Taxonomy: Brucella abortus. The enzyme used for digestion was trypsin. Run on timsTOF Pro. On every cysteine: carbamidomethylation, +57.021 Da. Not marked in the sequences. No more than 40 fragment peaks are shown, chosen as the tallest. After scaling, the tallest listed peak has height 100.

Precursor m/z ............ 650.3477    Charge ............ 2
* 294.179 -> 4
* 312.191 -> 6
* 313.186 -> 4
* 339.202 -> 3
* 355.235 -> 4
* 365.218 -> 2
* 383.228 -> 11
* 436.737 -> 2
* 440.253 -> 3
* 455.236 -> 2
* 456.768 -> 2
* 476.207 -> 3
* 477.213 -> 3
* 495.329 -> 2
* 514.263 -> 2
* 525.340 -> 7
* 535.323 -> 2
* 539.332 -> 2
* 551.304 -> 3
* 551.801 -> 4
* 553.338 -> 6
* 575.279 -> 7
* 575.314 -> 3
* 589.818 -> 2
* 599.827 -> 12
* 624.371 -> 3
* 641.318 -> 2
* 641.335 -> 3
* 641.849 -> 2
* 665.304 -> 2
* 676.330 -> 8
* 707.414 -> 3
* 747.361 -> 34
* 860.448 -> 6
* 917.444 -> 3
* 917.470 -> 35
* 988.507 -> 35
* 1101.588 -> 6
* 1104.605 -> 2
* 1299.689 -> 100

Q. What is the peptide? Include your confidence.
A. TPIAGLATVEGDR
Match confidence: 0.99

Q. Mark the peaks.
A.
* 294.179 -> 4 b3-H2O
* 312.191 -> 6 b3
* 313.186 -> 4 AGLA internal
* 339.202 -> 3 PIAG internal
* 355.235 -> 4 a4
* 365.218 -> 2 b4-H2O
* 383.228 -> 11 b4
* 436.737 -> 2 unknown
* 440.253 -> 3 b5
* 455.236 -> 2 unknown
* 456.768 -> 2 unknown
* 476.207 -> 3 y4
* 477.213 -> 3 unknown
* 495.329 -> 2 unknown
* 514.263 -> 2 unknown
* 525.340 -> 7 a6
* 535.323 -> 2 b6-H2O
* 539.332 -> 2 unknown
* 551.304 -> 3 y11^2
* 551.801 -> 4 unknown
* 553.338 -> 6 b6
* 575.279 -> 7 y5
* 575.314 -> 3 unknown
* 589.818 -> 2 unknown
* 599.827 -> 12 y12^2
* 624.371 -> 3 b7
* 641.318 -> 2 unknown
* 641.335 -> 3 precursor-H2O^2
* 641.849 -> 2 unknown
* 665.304 -> 2 unknown
* 676.330 -> 8 y6
* 707.414 -> 3 b8-H2O
* 747.361 -> 34 y7
* 860.448 -> 6 y8
* 917.444 -> 3 unknown
* 917.470 -> 35 y9
* 988.507 -> 35 y10
* 1101.588 -> 6 y11
* 1104.605 -> 2 unknown
* 1299.689 -> 100 precursor